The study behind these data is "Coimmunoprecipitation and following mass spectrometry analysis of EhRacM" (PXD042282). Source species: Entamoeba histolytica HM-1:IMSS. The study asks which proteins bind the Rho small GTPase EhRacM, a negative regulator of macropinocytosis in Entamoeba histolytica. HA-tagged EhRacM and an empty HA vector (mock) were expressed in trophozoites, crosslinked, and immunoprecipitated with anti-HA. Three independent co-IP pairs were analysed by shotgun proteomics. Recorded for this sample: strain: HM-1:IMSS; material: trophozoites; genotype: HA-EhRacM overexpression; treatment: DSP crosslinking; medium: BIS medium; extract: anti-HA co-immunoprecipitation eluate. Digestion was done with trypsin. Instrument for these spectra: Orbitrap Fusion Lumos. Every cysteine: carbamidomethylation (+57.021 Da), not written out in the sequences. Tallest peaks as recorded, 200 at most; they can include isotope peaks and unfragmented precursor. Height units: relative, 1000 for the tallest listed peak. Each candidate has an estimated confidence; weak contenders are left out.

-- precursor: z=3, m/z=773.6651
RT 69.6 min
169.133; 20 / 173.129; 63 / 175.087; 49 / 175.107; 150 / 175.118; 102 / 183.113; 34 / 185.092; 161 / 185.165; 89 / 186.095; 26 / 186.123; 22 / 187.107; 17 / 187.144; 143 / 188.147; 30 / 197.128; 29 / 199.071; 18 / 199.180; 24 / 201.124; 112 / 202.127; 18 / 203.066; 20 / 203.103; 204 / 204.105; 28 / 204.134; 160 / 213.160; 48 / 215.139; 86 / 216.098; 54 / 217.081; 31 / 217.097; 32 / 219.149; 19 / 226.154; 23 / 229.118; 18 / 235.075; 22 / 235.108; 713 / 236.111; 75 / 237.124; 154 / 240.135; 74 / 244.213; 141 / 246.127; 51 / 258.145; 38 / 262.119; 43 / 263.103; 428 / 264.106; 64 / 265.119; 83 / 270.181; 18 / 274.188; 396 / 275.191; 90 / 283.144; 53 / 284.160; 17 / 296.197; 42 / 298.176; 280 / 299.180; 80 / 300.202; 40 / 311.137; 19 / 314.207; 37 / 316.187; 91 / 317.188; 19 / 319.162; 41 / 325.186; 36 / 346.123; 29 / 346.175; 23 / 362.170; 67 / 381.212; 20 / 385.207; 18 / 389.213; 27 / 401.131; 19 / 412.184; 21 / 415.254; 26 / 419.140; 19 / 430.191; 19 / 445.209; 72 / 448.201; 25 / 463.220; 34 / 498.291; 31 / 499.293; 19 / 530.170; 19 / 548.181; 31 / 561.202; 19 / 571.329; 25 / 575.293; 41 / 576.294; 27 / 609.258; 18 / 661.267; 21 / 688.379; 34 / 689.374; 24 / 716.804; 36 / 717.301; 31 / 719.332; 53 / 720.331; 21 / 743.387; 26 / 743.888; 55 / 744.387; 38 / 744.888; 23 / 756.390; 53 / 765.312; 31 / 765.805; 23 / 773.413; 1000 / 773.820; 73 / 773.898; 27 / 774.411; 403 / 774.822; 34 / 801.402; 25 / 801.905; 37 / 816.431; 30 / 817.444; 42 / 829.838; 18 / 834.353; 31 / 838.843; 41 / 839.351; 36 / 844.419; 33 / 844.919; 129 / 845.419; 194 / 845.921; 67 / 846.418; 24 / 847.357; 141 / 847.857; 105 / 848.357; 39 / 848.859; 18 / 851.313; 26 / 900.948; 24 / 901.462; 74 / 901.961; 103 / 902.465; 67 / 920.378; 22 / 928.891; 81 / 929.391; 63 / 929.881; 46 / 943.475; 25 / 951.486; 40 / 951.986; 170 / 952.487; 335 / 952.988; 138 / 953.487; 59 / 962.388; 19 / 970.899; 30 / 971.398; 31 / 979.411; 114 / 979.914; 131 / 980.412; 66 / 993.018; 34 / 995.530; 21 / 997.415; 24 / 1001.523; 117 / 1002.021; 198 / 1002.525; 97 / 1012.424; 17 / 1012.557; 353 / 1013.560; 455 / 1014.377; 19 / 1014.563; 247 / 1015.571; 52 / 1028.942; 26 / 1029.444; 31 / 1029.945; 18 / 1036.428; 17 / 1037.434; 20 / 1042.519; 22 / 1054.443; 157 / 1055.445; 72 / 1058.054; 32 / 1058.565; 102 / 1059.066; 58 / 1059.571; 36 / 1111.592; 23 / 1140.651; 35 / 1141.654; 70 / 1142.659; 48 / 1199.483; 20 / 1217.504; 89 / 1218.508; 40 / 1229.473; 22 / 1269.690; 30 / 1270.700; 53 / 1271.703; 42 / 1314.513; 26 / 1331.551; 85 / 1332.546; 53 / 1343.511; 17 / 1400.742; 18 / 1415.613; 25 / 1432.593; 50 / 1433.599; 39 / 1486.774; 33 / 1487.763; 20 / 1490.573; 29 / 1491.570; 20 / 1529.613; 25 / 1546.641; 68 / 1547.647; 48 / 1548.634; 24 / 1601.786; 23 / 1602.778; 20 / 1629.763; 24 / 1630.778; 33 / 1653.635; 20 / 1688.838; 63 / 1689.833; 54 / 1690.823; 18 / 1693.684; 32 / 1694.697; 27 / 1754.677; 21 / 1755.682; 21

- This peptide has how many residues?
  19 amino acid residues.

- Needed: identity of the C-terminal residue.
  Lysine (K).

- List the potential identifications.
    DFVTYFNTNYGYDRDEN(deam)GK - near certain

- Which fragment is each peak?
  186.123,y_2-H2O
187.107,y_2-NH3
204.134,y_2
235.108,a_2
236.111,a_2 isotope
263.103,b_2
264.106,b_2 isotope
319.162,y_3
362.170,b_3
412.184,internal TYF
430.191,y_4-H2O
445.209,b_4-H2O
448.201,y_4
463.220,b_4
609.258,y_10(2+)
716.804,y_12(2+)
717.301,y_12(2+) isotope
719.332,y_6
720.331,y_6 isotope
765.312,y_13-NH3(2+)
834.353,y_7
838.843,y_14-NH3(2+)
839.351,y_14-NH3(2+) isotope
847.357,y_14(2+)
847.857,y_14(2+) isotope
848.357,y_14(2+) 2nd isotope
848.859,y_14(2+) 3rd isotope
920.378,y_15-NH3(2+)
928.891,y_15(2+)
929.391,y_15(2+) isotope
970.899,y_16-NH3(2+)
971.398,y_16-NH3(2+) isotope
979.411,y_16(2+)
979.914,y_16(2+) isotope
980.412,y_16(2+) 2nd isotope
997.415,y_8
1028.942,y_17(2+)
1029.444,y_17(2+) isotope
1029.945,y_17(2+) 2nd isotope
1036.428,y_9-H2O
1037.434,y_9-H2O isotope
1054.443,y_9
1055.445,y_9 isotope
1199.483,y_10-H2O
1217.504,y_10
1218.508,y_10 isotope
1314.513,y_11-NH3
1331.551,y_11
1332.546,y_11 isotope
1432.593,y_12
1433.599,y_12 isotope
1529.613,y_13-NH3
1546.641,y_13
1547.647,y_13 isotope

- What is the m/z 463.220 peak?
  m/z 463.220 is identified as b_4, representing the first 4 residues (DFVT), charge 1+.

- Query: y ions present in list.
  y2, y3, y4, y6, y7, y8, y9, y10, y11, y12, y13, y14, y15, y16 and y17.

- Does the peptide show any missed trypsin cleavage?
  1 missed, following R14.